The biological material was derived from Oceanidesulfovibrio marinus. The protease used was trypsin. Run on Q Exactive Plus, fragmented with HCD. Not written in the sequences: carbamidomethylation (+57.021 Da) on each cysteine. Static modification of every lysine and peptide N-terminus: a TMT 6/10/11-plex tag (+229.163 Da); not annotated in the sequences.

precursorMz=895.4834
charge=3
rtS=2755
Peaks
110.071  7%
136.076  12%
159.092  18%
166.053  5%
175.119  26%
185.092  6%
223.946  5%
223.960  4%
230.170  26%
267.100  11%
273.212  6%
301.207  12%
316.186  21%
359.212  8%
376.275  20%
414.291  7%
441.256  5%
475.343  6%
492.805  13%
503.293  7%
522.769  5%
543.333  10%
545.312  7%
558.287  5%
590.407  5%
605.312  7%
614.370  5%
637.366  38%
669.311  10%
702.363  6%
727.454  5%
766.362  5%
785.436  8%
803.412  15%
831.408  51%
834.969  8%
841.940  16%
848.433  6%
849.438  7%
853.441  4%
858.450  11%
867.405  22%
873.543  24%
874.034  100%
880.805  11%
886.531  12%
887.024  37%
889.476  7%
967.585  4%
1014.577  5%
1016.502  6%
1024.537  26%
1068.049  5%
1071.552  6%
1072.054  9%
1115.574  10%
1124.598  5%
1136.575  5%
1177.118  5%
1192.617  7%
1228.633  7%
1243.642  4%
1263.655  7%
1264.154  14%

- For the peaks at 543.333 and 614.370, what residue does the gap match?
  The gap comes to 71.037. The residue that fits is alanine (A), residue mass 71.037.

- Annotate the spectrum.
  m/z 136.076: Y immonium
m/z 175.119: y1
m/z 230.170: intact tag
m/z 273.212: a1
m/z 301.207: b1
m/z 414.291: b2
m/z 492.805: b7²⁺
m/z 543.333: b3
m/z 558.287: y9²⁺
m/z 614.370: b4
m/z 637.366: y5
m/z 727.454: b5
m/z 785.436: b12²⁺
m/z 834.969: b13²⁺
m/z 853.441: y7
m/z 889.476: parent-H2O³⁺
m/z 967.585: b7-NH3
m/z 1016.502: y8
m/z 1024.537: b16²⁺
m/z 1068.049: b17²⁺
m/z 1071.552: y18²⁺
m/z 1072.054: y18²⁺ isotope
m/z 1115.574: y9
m/z 1124.598: b18²⁺
m/z 1192.617: y20²⁺

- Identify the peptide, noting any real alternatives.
  ALEALTRPCTVQVYTDSLYVR
Estimated probability: 99%
Alternative assignments: none